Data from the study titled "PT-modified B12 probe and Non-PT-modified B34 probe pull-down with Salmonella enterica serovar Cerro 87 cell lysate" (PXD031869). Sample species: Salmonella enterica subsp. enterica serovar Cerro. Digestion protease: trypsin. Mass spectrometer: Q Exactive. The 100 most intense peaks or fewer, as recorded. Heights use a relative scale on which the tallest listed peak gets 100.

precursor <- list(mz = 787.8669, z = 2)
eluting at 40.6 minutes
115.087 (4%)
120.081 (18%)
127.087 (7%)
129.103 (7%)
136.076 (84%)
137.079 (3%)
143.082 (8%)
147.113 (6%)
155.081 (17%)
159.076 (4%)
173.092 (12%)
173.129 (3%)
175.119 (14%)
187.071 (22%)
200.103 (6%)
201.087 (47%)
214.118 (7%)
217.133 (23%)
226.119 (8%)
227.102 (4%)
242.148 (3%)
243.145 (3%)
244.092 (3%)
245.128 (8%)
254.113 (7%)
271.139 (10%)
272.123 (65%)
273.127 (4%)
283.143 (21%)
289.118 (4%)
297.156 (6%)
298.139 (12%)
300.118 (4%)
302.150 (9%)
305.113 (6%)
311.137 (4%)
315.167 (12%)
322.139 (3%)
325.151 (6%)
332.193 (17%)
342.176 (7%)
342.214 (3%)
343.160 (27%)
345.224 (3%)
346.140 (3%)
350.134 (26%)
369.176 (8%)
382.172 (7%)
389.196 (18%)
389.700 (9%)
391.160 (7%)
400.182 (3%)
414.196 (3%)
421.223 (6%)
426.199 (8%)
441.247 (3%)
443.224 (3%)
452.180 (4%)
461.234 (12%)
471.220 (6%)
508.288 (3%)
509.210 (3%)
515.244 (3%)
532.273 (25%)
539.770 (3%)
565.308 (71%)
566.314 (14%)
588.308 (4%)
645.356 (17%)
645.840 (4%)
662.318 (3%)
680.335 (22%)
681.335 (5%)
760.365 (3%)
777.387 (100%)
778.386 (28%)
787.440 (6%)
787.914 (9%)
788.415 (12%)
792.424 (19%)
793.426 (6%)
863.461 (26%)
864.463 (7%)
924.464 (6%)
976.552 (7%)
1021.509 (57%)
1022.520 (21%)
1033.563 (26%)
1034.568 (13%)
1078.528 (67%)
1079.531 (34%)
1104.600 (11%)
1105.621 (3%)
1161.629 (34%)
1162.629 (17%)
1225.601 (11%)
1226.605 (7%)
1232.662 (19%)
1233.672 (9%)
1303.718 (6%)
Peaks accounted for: 175.119 (y1+ +R), 345.224 (y3+ +AV), 508.288 (y4+ +Y), 565.308 (y5+ +G), 680.335 (y6+ +N(deam)), 777.387 (y7+ +P), 389.196 (y7++), 924.464 (y8+ +F), 1021.509 (y9+ +P), 1078.528 (y10+ +G), 539.770 (y10++), 1225.601 (y11+ +F), 187.071 (b2+ +GE), 350.134 (b3+ +Y), 760.365 (y7-NH3+), 159.076 (a2+), 322.139 (a3+), 127.087 (GP-CO internal), 155.081 (GP internal), 217.133 (PF-CO internal), 245.128 (PF internal), 283.143 (YF-CO internal), 302.150 (FGP internal), 311.137 (YF internal), 120.081 (immonium F), 136.076 (immonium Y), 137.079 (immonium Y M+1), 389.700 (y7++ M+1), 566.314 (y5+ M+1), 681.335 (y6+ M+1), 778.386 (y7+ M+1), 1022.520 (y9+ M+1), 1079.531 (y10+ M+1), 1226.605 (y11+ M+1)
Call: GEYFGPFPN(deam)GYAVR
Est. probability: 0.99
Alternative assignments: n/a
Precursor mass error: -0.6 ppm
Intensity explained: 53%
Backbone bonds with an ion: 11 of 13
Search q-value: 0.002